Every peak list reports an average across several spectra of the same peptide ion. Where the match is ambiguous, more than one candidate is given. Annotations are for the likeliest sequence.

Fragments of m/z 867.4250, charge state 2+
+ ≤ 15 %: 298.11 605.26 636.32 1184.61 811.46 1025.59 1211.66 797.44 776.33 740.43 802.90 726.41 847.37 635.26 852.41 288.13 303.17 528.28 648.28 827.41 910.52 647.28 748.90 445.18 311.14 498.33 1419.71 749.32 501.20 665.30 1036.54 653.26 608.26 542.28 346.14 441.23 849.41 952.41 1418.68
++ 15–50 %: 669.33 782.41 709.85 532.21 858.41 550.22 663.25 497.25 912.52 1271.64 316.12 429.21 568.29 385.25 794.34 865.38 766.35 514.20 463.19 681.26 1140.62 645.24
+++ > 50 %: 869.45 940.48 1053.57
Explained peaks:
y2 +QR: 303.17
y4 +GH: 497.25
y5 +A: 568.29
y6 +T: 669.33
y7 +L: 782.41
y8 +S: 869.45
y9 +A: 940.48
y10 +L: 1053.57
y11 +M: 1184.61
y12 +S: 1271.64
y12^2: 636.32
y13^2 +F: 709.85
y14^2 +W: 802.90
b2 +EW: 316.12
b3 +F: 463.19
b4 +S: 550.22
b5 +M: 681.26
b6 +L: 794.34
b7 +A: 865.38
b8 +S: 952.41
y8-NH3: 852.41
y10-NH3: 1036.54
b2-H2O: 298.11
b3-H2O: 445.18
b4-H2O: 532.21
b5-H2O: 663.25
b6-H2O: 776.33
b7-H2O: 847.37
a2: 288.13
a5: 653.26
a6: 766.35
parent-H2O^2: 858.41
ID: EWFSMLASLTAGHQR
Chance of being right: 99%
Elemental formula: C77H116N22O22S
Theoretical neutral mass: 1732.8355 Da
Intensity explained: 71%
Bond coverage: 12 of 14

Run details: Sample source (organism): Zea mays. The peptide ions were fragmented by CID.